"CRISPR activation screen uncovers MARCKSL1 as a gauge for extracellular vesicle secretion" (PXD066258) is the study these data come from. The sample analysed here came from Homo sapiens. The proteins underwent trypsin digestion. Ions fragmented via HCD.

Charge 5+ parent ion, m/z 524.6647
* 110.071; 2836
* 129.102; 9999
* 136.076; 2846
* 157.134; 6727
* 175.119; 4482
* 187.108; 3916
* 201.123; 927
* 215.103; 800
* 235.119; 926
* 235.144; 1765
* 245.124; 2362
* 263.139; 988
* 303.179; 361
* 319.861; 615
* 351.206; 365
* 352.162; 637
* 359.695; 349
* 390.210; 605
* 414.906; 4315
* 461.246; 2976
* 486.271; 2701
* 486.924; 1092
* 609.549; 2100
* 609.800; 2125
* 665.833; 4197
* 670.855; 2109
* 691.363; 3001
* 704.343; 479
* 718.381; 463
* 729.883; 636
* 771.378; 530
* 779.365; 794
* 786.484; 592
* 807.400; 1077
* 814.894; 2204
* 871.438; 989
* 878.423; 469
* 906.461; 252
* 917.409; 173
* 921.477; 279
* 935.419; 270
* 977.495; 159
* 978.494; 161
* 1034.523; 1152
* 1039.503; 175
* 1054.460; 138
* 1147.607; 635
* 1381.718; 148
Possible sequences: {"ALVDHENVISC[Carbamidomethyl]PHLGASTKEAQSR": "99%"}
Modifications: carbamidomethylation on C11
Elemental formula: C109H179N35O38S
Monoisotopic mass: 2618.2871 Da
Share of listed intensity explained: 40%
Identified fragments: 110.071: imm H | 157.134: a2 | 175.119: y1 | 245.124: y2-17 | 352.162: internal VDH | 359.695: y6^2 | 390.210: y3 | 461.246: y4 | 691.363: y13^2 | 718.381: y6 | 771.378: y14^2 | 779.365: b7 | 814.894: y15^2 | 871.438: y16^2 | 906.461: y8 | 977.495: y9 | 978.494: y9 isotope | 1034.523: y10 | 1147.607: y11 | 1381.718: y13